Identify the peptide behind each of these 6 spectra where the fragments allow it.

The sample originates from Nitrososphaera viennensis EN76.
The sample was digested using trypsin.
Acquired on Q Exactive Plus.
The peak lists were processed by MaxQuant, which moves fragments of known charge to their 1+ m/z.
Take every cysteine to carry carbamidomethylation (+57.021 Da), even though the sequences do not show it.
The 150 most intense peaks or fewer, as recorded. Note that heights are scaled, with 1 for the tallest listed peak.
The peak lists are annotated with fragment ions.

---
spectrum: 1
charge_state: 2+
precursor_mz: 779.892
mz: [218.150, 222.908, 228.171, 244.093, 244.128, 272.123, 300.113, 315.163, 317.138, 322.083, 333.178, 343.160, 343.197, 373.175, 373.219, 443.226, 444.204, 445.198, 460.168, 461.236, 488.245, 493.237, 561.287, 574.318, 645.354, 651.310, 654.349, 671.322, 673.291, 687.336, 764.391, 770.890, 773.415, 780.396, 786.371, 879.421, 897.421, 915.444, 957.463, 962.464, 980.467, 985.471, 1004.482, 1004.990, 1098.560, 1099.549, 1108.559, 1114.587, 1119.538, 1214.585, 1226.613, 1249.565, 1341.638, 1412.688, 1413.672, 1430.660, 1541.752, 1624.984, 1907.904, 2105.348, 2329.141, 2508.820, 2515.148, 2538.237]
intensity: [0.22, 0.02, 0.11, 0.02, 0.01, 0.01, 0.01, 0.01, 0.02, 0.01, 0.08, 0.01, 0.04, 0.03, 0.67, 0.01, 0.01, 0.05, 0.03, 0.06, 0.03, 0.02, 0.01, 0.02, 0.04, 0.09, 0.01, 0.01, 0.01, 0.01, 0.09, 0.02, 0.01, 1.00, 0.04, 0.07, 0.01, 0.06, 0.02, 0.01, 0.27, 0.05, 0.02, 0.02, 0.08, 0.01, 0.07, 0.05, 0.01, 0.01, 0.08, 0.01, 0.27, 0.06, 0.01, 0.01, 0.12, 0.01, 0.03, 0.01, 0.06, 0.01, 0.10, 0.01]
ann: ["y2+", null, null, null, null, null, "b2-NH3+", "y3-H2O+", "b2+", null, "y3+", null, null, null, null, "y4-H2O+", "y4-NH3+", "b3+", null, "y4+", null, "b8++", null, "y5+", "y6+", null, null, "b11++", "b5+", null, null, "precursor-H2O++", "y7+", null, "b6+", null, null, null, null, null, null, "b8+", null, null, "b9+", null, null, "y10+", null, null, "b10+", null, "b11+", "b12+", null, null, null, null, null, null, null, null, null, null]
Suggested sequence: CRQPMLQALQDAK - 99%
Calculated monoisotopic mass: 1557.7756 Da; Neutral mass: 1557.769 Da

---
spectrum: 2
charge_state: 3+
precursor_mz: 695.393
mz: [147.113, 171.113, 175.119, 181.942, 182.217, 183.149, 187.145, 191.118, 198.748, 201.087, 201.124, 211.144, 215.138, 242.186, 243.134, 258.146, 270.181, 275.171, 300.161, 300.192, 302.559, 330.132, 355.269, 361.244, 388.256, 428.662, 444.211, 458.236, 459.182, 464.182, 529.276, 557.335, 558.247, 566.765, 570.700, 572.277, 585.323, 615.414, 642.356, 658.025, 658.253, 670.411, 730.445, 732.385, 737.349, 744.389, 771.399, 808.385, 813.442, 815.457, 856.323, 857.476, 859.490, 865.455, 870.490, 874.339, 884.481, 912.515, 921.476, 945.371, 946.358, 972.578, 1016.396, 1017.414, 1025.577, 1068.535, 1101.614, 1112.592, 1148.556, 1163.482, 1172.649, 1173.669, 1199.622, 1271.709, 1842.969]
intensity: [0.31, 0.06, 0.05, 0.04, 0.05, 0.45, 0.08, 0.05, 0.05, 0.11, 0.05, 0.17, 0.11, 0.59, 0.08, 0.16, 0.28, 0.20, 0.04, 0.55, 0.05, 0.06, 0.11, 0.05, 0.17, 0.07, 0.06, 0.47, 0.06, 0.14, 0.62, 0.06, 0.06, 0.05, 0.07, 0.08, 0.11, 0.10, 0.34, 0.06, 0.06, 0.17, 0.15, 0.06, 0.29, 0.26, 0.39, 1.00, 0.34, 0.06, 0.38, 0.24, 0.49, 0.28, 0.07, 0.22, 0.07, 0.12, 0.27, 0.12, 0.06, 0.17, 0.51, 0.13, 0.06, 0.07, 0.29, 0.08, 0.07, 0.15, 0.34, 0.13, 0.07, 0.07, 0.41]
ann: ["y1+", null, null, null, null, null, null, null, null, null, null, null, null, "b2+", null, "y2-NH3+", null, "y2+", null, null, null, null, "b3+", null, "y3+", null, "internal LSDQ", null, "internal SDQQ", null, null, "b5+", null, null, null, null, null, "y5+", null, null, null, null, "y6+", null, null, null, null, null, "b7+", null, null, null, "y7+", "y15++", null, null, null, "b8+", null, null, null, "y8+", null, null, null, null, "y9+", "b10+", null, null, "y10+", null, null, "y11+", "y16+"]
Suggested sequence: LKLSDQQVAEIEDKVLQK - 99%
Calculated monoisotopic mass: 2083.1525 Da; Neutral mass: 2083.157 Da

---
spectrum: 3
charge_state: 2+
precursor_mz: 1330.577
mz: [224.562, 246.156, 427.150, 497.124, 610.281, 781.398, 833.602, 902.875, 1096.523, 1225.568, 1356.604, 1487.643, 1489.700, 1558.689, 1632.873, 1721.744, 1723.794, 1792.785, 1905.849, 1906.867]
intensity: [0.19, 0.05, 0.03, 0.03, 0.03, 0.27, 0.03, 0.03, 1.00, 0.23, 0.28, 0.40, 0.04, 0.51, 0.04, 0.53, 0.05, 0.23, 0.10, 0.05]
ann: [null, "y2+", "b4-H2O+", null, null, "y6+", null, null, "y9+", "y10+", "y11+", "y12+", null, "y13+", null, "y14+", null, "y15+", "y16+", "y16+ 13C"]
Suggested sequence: EAEDFYLAYAMMEPSMPQFYAR - 90%
Calculated monoisotopic mass: 2659.1433 Da; Neutral mass: 2659.139 Da

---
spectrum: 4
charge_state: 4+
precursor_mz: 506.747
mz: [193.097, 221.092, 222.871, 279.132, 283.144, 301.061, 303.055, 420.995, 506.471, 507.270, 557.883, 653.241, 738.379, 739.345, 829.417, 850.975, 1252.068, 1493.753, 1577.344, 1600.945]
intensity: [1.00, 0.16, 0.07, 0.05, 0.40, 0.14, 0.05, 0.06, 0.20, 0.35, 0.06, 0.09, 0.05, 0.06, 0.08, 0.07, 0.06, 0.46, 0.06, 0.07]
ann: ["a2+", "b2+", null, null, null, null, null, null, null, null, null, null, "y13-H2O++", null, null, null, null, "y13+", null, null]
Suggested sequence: GYFYGSFADRYKDHLGK - 60%
Neutral mass: 2022.959 Da

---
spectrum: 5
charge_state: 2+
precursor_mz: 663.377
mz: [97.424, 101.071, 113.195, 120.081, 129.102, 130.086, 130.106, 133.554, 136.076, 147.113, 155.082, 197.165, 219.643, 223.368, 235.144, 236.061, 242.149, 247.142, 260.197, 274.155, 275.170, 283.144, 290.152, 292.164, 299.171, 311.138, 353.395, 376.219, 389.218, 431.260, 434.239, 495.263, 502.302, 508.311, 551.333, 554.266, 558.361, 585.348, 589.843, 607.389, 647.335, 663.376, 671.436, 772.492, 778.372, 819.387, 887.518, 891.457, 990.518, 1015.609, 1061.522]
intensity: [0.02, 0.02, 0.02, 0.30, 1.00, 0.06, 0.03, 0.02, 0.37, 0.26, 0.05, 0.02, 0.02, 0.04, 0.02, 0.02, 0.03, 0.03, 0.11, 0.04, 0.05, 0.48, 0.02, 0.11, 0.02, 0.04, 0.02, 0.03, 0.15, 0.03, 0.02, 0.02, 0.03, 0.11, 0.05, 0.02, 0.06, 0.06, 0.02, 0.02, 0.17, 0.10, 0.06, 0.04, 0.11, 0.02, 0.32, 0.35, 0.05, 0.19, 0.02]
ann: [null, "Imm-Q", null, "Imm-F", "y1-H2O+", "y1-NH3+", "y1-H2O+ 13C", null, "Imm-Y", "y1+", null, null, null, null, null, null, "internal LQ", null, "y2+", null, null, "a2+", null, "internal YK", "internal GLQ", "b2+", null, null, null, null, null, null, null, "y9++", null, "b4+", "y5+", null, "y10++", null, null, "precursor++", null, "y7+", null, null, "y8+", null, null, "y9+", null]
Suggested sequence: FYKDTLGLQLK - 99%
Calculated monoisotopic mass: 1324.7391 Da; Neutral mass: 1324.739 Da

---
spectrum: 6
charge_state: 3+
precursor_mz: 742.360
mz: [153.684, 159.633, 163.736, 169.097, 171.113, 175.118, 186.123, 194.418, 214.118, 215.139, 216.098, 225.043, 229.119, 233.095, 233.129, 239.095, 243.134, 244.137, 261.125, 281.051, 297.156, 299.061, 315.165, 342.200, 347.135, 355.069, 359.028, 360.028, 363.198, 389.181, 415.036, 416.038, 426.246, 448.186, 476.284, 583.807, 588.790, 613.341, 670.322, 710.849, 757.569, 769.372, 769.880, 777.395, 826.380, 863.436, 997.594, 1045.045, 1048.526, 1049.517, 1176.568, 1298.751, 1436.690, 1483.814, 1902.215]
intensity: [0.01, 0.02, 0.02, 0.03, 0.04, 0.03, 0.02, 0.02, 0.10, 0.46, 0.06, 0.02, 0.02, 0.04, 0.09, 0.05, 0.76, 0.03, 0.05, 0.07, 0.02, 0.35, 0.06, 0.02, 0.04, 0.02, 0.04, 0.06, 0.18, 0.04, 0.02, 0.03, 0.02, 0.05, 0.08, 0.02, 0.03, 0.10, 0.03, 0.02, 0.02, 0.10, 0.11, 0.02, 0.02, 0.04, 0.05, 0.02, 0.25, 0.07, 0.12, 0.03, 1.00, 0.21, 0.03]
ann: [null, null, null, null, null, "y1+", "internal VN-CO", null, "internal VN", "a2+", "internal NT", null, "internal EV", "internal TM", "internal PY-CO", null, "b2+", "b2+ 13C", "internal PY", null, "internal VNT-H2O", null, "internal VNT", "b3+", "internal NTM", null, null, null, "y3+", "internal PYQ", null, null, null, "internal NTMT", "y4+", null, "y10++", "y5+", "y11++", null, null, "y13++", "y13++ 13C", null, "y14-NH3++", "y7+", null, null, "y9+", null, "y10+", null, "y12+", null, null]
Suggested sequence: LEVNTMTPYQGQSYHITSR - 99%
Calculated monoisotopic mass: 2224.0583 Da; Neutral mass: 2224.058 Da